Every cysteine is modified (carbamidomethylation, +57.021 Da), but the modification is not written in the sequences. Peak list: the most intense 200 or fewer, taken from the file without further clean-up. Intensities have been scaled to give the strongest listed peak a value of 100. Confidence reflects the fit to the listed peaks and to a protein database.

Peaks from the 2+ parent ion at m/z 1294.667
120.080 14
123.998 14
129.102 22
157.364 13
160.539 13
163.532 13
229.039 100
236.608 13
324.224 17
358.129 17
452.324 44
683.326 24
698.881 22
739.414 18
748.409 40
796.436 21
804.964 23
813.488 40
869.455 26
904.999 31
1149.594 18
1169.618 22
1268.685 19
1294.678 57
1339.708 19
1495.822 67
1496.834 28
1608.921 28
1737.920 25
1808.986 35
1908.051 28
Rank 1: KPLLPYTPGSDVAGVIEAVGDNASAF (prob. 0.90)
PTMs: none; Share of listed intensity explained: 60%; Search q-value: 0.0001; Protein: Quinone oxidoreductase (CRYZ, Q08257); Position in protein: 62-87; Protein's organism: Homo sapiens; Measured neutral mass: 2587.319 Da
Peak labels:
120.08,immonium F
452.32,b4
698.88,b14^2+
739.41,b15-H2O^2+
748.41,b15^2+
796.44,b16-NH3^2+
804.96,b16^2+
813.49,b7
905.00,b18^2+
1169.62,b11
1268.69,b12
1339.71,b13
1495.82,b15
1496.83,b15 iso1
1608.92,b16
1737.92,b17
1808.99,b18
1908.05,b19

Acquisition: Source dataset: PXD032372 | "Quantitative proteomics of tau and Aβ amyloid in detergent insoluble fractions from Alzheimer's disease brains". Origin (species): Homo sapiens. Sample details: material: frontal cortex; clinical group: Alzheimer's disease. Protease: Lys-N. MS/MS on Orbitrap Eclipse, fragmentation by HCD.